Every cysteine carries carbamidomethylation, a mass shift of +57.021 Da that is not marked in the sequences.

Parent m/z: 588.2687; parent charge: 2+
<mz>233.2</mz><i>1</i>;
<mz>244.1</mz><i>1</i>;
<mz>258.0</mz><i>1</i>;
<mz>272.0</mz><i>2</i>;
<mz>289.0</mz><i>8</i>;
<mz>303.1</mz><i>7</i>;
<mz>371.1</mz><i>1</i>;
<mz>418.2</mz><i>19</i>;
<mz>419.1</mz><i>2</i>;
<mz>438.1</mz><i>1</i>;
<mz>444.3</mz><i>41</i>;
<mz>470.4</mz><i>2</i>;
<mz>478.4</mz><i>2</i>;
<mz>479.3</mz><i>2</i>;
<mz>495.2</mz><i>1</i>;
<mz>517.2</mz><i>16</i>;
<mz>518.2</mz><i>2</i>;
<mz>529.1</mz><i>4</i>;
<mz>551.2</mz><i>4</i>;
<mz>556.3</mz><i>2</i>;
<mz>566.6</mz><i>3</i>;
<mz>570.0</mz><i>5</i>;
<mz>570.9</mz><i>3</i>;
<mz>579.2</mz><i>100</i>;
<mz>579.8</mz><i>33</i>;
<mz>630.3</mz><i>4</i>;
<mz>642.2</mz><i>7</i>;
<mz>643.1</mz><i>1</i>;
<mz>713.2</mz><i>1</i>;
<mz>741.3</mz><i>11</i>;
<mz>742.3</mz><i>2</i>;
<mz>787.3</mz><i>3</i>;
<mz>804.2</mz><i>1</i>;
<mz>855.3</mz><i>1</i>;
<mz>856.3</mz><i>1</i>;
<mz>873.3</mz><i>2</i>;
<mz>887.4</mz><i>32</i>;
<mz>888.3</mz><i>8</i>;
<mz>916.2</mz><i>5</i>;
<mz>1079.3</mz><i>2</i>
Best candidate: QCPCLVDGAR (99%)
Monoisotopic mass: 1174.5223 Da; Precursor error: +0.5 ppm; Backbone bonds with an ion: 5 of 9; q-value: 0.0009; Order not shown by the fragments: Q1-C2, P3-C4, G8-R10
Peak identities: p-H2O²⁺ at 579.2, y_8²⁺ at 444.3, y_8 at 887.4, y_4 at 418.2, y_5 at 517.2, b_6-NH3 at 741.3, b_2 at 289.0, y_8 13C at 888.3, b_5-NH3 at 642.2, y_3 at 303.1, b_4-NH3 at 529.1, y_6 at 630.3, b_2-NH3 at 272.0, b_6-NH3 13C at 742.3, y_4 13C at 419.1, y_5 13C at 518.2, b_7-H2O at 855.3, b_5-NH3 13C at 643.1

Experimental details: Sample conditions: run type: standard; material: synthetic tryptic peptide pool. Note that the data were acquired on Orbitrap Fusion ETD with CID fragmentation. Expect fragment mass errors of up to 0.5 m/z. Origin: chemical peptide synthesis.